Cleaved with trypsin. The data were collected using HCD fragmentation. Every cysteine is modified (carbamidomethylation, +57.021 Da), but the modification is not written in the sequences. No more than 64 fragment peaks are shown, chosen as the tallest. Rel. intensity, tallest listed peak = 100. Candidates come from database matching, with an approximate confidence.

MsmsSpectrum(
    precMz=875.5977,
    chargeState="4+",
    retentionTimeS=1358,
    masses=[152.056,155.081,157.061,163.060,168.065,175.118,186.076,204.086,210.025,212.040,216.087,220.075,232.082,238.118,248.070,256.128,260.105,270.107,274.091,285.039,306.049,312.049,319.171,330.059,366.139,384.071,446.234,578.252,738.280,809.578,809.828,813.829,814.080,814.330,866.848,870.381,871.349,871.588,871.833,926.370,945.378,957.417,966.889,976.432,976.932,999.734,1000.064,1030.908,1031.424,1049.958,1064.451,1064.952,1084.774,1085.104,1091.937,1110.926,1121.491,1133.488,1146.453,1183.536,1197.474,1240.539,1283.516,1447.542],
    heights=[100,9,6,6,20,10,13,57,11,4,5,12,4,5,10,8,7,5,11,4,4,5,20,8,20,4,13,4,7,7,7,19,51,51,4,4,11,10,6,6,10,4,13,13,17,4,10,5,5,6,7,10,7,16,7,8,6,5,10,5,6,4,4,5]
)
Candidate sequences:
- CSPGTYGPDCLACQGGSQRPCSGNGHCSGDGSR (prob. 90%)
Elemental formula: C133H207N49O53S5
Precursor error: +0.1 ppm
Matched intensity: 38%
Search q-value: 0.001
Peak annotations:
175.118: y1
319.171: y3
578.252: y6
738.280: y7
1447.542: y14
966.889: y19(2+)
1030.908: y20(2+)
1110.926: y21(2+)
1146.453: y22(2+)
926.370: y26(3+)
945.378: y27(3+)
999.734: y28(3+)
1084.774: y31(3+)
813.829: y31(4+)
248.070: b2
220.075: a2
871.349: precursor-NH3(4+)
814.080: y31(4+) M+1
814.330: y31(4+) M+2
1000.064: y28(3+) M+1
1085.104: y31(3+) M+1